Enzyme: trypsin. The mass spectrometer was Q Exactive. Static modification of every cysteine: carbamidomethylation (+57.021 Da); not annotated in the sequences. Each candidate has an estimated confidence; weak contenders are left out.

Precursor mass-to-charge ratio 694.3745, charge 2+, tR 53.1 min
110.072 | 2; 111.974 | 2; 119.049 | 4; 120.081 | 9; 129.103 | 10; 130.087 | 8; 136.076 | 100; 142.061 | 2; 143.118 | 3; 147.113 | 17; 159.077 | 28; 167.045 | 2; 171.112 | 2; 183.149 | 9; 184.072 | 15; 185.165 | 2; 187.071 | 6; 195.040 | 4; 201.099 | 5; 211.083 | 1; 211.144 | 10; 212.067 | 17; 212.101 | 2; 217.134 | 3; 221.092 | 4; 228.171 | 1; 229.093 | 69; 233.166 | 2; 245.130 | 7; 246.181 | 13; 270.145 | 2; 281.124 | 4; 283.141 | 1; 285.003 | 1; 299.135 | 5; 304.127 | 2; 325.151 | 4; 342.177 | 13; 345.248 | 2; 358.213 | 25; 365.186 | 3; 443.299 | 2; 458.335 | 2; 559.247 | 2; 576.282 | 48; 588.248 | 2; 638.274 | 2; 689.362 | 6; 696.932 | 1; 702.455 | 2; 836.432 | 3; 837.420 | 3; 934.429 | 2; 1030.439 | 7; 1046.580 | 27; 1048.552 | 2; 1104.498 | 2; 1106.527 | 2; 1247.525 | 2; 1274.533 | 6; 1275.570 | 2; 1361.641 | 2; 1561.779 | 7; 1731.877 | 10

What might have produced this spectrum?
NNIPIFIPNSMK
Assignment confidence: confident, 99%

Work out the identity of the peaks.
imm. F at 120.081; y1-18 at 129.103; y1-17 at 130.087; y1 at 147.113; IP-28 internal at 183.149; a2 at 201.099; b2-18 at 211.083; IP internal at 211.144; b2-17 at 212.067; PN internal at 212.101; b2 at 229.093; PNS-18 internal at 281.124; PNS internal at 299.135; b3-17 at 325.151; b3 at 342.177; PIF internal at 358.213; y3 at 365.186; y5 at 576.282; y6 at 689.362; y7 at 836.432; y9 at 1046.580
Likely co-fragmented peptide: DAYGIDERDENTPFLVVK, 3+, precursor 694.35. Ions: b2 at 187.071; y2 at 246.181; y3 at 345.248; y4 at 458.335; y6 at 702.455; y13 at 1561.779